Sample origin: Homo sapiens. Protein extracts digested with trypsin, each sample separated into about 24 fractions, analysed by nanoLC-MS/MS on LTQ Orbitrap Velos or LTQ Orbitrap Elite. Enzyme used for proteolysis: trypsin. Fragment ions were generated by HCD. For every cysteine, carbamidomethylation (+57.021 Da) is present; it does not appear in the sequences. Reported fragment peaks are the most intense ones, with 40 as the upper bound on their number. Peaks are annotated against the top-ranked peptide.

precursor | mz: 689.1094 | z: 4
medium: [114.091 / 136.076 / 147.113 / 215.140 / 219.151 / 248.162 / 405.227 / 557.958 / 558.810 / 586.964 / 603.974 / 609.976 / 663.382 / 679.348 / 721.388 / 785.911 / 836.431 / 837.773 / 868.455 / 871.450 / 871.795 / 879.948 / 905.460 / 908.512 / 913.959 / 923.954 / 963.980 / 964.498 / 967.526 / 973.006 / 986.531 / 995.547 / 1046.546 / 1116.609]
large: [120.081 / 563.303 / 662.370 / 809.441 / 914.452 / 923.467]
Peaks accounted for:
y1+ 147.113
y2+ 248.162
y5+ 563.303
y6+ 662.370
y7+ 809.441
y7++ 405.227
y8+ 908.512
y9+ 995.547
b9+ 967.526
b13++ 721.388
b14++ 785.911
b15++ 836.431
b15+++ 557.958
b16++ 879.948
b16+++ 586.964
b17++ 923.467
b18++ 973.006
b19++ 1046.546
b16-NH3++ 871.450
b17-H2O++ 914.452
b18-H2O++ 963.980
b18-NH3++ 964.498
internal-LT 215.140
immonium F 120.081
Peptide call: [Carbamyl]-VTGPRLVSNHSLHETSSVFVDSLTK [90%]
Mods: carbamylation on the N-terminus
Formula: C119H193N35O40
Mass error: -2.1 ppm
Protein: Filamin-A (FLNA, P21333)
Protein positions: 2516-2540
Neutral mass: 2752.408 Da
Residues the ladder does not order: V1-N9, H10-H13, D21-L23